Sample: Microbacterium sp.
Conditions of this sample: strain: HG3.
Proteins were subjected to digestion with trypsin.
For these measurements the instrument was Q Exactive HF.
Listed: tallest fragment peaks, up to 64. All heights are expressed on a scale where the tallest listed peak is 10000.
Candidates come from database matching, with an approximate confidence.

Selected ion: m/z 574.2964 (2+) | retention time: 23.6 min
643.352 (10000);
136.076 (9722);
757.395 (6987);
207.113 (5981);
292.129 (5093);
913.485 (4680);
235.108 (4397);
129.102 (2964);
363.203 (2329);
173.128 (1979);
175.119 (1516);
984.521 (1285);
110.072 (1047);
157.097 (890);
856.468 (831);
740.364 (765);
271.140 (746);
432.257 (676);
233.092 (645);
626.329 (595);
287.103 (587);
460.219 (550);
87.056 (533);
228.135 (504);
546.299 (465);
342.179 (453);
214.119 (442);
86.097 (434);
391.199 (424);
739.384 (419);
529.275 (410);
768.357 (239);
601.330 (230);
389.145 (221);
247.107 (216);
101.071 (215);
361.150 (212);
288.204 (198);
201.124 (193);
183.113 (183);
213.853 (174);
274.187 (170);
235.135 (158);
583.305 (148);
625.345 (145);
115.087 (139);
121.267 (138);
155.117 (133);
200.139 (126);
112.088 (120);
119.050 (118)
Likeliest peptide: YAGVNPNGSLR
Confidence: 99%
Modifications: none
Theoretical neutral mass: 1146.5782 Da
Explained intensity: 92%
Source protein: Phosphoribosylformylglycinamidine synthase subunit PurQ (purQ, A0A4Y4B8N4)
Protein positions: 168-178
Assigned peaks:
643.352: y6
136.076: imm(Y)
757.395: y7
207.113: a2
292.129: b3
913.485: y9
235.108: b2
129.102: internal-GV-CO
363.203: a4
173.128: internal-SL-CO
175.119: y1
984.521: y10
157.097: internal-GV
856.468: y8
740.364: y7-NH3
271.140: internal-GVN
432.257: y4
626.329: y6-NH3
87.056: imm(N)
228.135: internal-AGV
546.299: y5
342.179: internal-AGVN
214.119: internal-VN
86.097: imm(L/I)
391.199: b4
739.384: y7-H2O
529.275: y5-NH3
288.204: y2
201.124: internal-SL
183.113: internal-SL-H2O
625.345: y6-H2O
112.088: imm(R-NH3)